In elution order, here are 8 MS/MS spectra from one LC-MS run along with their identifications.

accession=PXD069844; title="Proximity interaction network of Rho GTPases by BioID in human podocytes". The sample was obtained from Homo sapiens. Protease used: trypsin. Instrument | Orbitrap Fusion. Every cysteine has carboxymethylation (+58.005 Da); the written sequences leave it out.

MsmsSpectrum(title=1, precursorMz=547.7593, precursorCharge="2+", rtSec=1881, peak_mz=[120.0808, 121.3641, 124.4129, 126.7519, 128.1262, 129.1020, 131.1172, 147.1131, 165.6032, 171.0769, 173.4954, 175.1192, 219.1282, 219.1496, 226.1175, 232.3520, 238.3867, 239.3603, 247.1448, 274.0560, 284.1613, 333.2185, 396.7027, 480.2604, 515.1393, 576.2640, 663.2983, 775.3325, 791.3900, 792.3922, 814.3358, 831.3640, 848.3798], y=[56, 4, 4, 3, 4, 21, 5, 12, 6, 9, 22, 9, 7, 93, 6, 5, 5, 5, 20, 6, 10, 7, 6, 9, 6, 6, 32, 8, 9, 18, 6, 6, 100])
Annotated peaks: immonium F = 120.0808; y1-18 = 129.1020; y1 = 147.1131; a2 = 219.1496; b2 = 247.1448; y5 = 576.2640; y6 = 663.2983; y8 = 848.3798
Match: FVGQSGQEDK
Confidence: 90%

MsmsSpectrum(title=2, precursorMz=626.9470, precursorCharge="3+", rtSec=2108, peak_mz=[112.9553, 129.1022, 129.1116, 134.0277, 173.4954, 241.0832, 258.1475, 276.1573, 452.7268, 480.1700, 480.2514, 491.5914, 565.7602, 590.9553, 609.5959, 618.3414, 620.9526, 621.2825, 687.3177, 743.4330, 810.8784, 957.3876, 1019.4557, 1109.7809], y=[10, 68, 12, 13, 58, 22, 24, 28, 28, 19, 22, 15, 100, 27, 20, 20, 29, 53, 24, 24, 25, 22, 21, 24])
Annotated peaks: y1-18 = 129.1022; b2-18 = 241.0832; y2-18 = 258.1475; y2 = 276.1573; y7(2+) = 452.7268; precursor-18(3+) = 620.9526; precursor-17(3+) = 621.2825; y11-18(2+) = 687.3177; y6 = 743.4330; y13(2+) = 810.8784; b8-18 = 957.3876
Match: EETQEDKDCPIKEEK
Confidence: 90%

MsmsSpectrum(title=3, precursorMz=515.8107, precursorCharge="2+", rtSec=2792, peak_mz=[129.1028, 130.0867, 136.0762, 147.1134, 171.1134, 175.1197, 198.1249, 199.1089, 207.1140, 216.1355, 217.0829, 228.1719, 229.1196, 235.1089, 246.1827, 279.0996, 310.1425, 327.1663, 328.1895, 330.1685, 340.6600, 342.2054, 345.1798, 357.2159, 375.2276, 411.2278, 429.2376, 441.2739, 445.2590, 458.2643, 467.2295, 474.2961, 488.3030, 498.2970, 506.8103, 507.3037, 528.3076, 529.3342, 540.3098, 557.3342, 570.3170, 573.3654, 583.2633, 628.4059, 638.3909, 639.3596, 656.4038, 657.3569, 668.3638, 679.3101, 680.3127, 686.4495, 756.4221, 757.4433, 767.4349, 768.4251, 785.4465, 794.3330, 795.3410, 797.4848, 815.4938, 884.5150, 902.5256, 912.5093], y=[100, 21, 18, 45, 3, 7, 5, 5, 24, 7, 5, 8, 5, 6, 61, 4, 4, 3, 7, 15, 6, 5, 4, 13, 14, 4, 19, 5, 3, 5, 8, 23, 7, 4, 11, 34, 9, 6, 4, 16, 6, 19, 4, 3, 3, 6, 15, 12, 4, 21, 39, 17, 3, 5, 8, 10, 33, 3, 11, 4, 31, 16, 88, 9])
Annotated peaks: y1-18 = 129.1028; y1-17 = 130.0867; y1 = 147.1134; b2-18 = 198.1249; b2-17 = 199.1089; b2 = 216.1355; int SE = 217.0829; y2-18 = 228.1719; int VE = 229.1196; y2 = 246.1827; b3-18 = 327.1663; int VVE = 328.1895; int SEL = 330.1685; int ELV = 342.2054; b3 = 345.1798; y3-18 = 357.2159; y3 = 375.2276; int SELV = 429.2376; int ELVV = 441.2739; b4 = 458.2643; y4 = 474.2961; precursor-18(2+) = 506.8103; precursor-17(2+) = 507.3037; b5-17 = 540.3098; b5 = 557.3342; y5 = 573.3654; a6 = 628.4059; b6-18 = 638.3909; b6 = 656.4038; y6 = 686.4495; b7-18 = 767.4349; b7-17 = 768.4251; b7 = 785.4465; y7-18 = 797.4848; y7 = 815.4938; b8 = 884.5150; y8 = 902.5256
Match: KSELVVEVK
Confidence: 99%

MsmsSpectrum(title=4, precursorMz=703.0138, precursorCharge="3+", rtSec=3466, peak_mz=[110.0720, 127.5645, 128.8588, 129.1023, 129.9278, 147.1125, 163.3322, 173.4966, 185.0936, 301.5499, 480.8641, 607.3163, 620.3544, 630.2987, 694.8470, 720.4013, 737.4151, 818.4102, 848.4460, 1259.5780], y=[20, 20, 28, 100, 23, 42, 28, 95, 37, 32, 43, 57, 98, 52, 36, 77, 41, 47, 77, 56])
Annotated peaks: y1-18 = 129.1023; y1 = 147.1125; int PS = 185.0936; b5 = 607.3163; y11(2+) = 630.2987; b6 = 720.4013; y7 = 818.4102; b7 = 848.4460; y11 = 1259.5780
Match: KYVTDIQPSEQNESNINK
Confidence: 90%

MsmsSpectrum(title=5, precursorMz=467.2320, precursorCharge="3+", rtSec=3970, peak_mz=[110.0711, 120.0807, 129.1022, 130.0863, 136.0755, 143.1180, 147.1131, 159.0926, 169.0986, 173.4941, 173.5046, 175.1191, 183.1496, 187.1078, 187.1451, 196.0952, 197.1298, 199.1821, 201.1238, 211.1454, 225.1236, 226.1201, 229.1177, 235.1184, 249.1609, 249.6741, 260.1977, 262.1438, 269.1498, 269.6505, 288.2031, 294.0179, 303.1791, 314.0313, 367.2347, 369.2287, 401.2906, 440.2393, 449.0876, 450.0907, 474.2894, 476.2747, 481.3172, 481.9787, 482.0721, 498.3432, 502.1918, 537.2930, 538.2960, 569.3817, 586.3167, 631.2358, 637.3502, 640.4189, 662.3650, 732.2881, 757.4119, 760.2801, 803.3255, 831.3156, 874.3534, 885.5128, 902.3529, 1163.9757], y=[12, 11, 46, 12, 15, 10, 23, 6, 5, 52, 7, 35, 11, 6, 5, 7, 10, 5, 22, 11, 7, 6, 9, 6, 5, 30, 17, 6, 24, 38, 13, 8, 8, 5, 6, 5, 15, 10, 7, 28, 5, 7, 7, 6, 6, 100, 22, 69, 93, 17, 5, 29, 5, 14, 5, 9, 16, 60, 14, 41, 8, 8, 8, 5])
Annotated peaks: y1 = 175.1191; y4(2+) = 249.6741; y2 = 288.2031; y3 = 401.2906; y4-17 = 481.3172; y4 = 498.3432; b4 = 502.1918; y5 = 569.3817; b5 = 631.2358; y6 = 640.4189; a6 = 732.2881; b6 = 760.2801; a7 = 803.3255; b7 = 831.3156; a8 = 874.3534; b8 = 902.3529
Match: DRDDEEAAPLLR
Confidence: 99%

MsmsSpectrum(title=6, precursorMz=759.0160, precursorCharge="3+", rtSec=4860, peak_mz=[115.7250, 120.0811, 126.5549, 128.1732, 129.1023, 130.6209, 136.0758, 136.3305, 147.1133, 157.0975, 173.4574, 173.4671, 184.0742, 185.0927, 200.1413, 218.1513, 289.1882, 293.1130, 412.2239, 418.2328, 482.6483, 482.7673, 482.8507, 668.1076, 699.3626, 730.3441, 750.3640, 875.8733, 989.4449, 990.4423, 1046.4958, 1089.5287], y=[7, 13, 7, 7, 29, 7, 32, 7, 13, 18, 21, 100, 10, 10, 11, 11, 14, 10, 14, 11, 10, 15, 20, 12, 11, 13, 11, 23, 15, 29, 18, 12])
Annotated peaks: y1-18 = 129.1023; y1 = 147.1133; a2 = 157.0975; b2 = 185.0927; y2-18 = 200.1413; y2 = 218.1513; y3 = 289.1882; b4 = 412.2239; y4 = 418.2328; y14(2+) = 875.8733; y16(2+) = 989.4449
Match: SPLNICEENKQNNWEEAAK
Confidence: 90%

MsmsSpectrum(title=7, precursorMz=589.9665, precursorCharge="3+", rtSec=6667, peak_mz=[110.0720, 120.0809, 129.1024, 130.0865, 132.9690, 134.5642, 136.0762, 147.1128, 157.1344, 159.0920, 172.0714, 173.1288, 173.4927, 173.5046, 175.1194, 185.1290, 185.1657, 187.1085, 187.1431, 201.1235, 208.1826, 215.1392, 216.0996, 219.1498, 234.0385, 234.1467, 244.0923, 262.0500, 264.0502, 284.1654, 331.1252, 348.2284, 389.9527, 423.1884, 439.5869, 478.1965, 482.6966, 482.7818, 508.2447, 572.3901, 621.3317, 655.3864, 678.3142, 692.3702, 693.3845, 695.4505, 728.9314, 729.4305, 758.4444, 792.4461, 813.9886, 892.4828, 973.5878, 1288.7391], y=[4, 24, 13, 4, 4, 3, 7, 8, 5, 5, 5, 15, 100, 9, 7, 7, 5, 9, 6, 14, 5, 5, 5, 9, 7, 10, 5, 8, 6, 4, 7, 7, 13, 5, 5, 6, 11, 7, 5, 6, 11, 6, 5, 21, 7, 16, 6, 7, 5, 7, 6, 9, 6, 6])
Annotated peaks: immonium F = 120.0809; y1-18 = 129.1024; y1-17 = 130.0865; y1 = 147.1128; a2 = 173.1288; b2 = 201.1235; y2 = 234.1467; int SQD = 331.1252; int FSQD = 478.1965; y4 = 508.2447; y5 = 621.3317; b6 = 678.3142; y6 = 692.3702; y8 = 892.4828
Match: VTFSQDPTTVALCISK
Confidence: 99%

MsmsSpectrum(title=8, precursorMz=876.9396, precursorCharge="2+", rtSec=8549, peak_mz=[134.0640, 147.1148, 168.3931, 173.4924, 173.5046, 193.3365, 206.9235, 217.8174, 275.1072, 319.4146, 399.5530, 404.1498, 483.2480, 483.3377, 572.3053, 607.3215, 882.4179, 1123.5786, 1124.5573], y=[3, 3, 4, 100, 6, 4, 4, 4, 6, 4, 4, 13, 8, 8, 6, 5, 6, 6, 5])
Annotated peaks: y1 = 147.1148; b2 = 275.1072; b3 = 404.1498; y7 = 882.4179; y9 = 1123.5786
Match: ICEILLQYLQDESK
Confidence: 90%